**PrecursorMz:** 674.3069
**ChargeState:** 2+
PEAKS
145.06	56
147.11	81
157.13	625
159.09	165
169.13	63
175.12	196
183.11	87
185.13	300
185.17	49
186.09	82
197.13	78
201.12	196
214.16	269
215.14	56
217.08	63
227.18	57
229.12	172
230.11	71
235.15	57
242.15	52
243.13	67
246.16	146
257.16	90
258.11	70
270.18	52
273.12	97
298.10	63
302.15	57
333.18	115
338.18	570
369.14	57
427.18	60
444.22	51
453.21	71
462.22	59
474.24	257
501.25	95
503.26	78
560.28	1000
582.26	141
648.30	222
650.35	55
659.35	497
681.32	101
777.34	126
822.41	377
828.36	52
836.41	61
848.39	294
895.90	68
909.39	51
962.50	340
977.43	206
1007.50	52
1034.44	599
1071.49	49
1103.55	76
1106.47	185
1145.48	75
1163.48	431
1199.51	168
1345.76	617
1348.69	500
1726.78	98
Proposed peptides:
- ALEGEAEWEE(+57.02)K | 70%
Labelled peaks: y1 (147.11) | a2 (157.13) | imm W (159.09) | b2 (185.13) | internal GEA (258.11) | y2 (333.18) | y3-18 (444.22) | y3 (462.22) | y9^2 (582.26) | y4 (648.30) | y5 (777.34) | y6 (848.39) | y7 (977.43) | y8 (1034.44) | y9-18 (1145.48) | y9 (1163.48)

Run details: The sample material stems from Enterobacter cloacae. Experimental condition: strain: ATCC 23355; material: cell lysate; extract: streptavidin enrichment of click-labelled proteins. Digestion: trypsin. Acquired on Q Exactive Plus. Where isotope peaks gave a fragment's charge, it was converted to its singly charged m/z.